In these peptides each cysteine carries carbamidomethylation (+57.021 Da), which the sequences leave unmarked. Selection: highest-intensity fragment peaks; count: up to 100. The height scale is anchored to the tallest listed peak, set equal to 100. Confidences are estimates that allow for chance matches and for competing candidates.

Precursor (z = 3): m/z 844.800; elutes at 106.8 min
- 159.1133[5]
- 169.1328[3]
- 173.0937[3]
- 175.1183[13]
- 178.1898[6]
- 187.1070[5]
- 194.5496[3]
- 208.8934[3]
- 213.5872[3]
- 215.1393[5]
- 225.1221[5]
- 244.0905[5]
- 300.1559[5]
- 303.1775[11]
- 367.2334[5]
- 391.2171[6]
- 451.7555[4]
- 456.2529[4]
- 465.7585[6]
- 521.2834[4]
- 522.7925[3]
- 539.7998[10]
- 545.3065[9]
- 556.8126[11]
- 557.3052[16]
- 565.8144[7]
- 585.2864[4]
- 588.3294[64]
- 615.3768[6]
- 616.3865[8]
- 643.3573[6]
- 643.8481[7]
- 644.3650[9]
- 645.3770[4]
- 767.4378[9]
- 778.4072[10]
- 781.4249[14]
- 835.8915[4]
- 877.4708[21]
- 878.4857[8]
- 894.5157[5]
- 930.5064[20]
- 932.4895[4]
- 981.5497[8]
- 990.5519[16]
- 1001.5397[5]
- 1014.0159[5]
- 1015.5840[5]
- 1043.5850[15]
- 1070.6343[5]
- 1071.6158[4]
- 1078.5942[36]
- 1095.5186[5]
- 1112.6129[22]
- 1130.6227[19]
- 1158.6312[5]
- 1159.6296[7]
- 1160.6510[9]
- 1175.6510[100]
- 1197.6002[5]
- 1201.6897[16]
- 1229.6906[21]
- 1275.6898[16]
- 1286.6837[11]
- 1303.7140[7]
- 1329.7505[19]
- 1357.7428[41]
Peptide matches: {"ATDLRPIYISVQPPSLHVLEQR": "99%"}
Mods: none; Formula: C114H186N32O33; Explained intensity: 73%; Bonds covered: 16 of 21; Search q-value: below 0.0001; Taxon: Homo sapiens; Observed mass: 2531.378 Da
Fragment matches: y_10 (1175.6510), y_10^2 (588.3294), b_12 (1357.7428), y_9 (1078.5942), b_10-18 (1112.6129), b_11 (1229.6906), b_8 (930.5064), a_12 (1329.7505), b_10 (1130.6227), b_5 (557.3052), a_11 (1201.6897), b_9 (1043.5850), y_6 (781.4249), y_1 (175.1183), y_11-17 (1286.6837), b_10-18^2 (556.8126), y_2 (303.1775), y_9^2 (539.7998), y_4 (545.3065), y_5 (644.3650), b_7 (767.4378), y_8 (981.5497), b_10^2 (565.8144), y_11-17^2 (643.8481), y_11 (1303.7140), y_11-18^2 (643.3573), y_6^2 (391.2171), b_8^2 (465.7585), y_7 (894.5157), y_10-17 (1158.6312), SV-28 internal (159.1133), SV internal (187.1070), b_2 (173.0937)

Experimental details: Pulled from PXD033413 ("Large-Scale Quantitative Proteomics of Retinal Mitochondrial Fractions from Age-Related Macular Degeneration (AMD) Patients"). The biological material was derived from Homo sapiens. Recorded for this sample: material: retinal pigment epithelium, organelle-enriched fraction; clinical group: no AMD (Minnesota Grading System stage 1). The enzyme used for digestion was trypsin. MS used: Orbitrap Fusion Lumos.